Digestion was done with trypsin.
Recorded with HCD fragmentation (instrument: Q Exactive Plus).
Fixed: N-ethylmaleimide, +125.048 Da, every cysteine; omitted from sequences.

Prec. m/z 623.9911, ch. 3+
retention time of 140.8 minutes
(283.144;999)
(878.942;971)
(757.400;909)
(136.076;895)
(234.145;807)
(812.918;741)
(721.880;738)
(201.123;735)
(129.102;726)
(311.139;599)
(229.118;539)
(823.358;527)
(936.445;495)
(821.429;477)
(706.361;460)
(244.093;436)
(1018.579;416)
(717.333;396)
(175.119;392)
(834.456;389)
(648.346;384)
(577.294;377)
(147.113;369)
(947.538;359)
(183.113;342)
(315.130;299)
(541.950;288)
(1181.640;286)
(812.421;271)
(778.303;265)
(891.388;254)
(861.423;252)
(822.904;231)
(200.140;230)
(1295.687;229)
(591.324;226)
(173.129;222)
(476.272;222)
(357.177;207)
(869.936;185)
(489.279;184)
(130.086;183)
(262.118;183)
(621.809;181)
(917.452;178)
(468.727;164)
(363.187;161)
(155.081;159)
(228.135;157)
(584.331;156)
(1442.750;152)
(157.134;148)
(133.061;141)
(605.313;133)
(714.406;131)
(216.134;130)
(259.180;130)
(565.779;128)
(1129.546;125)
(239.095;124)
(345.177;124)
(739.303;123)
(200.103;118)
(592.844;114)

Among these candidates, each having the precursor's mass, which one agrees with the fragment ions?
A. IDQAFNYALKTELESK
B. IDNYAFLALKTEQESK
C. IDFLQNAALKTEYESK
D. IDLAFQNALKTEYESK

Best fit: A
Matched ions (b and y): 20 for A, 6 for B, 7 for C and 6 for D.

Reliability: 99%
Assigned peaks:
y1 147.113
y2 234.145
y3 363.187
y4 476.272
y5 605.313
y6 706.361
y7 834.456
y8 947.538
y9 1018.579
y10 1181.640
y10++ 591.324
y11 1295.687
y11++ 648.346
y12 1442.750
y12++ 721.880
y13++ 757.400
y14++ 821.429
y15++ 878.942
b2 229.118
b3 357.177
y1-H2O 129.102
y1-NH3 130.086
y2-H2O 216.134
y3-H2O 345.177
y14-H2O++ 812.421
y14-NH3++ 812.918
y15-H2O++ 869.936
a2 201.123
internal QA 200.103
internal DQ 244.093
internal FN 262.118
internal DQA 315.130
imm. Y 136.076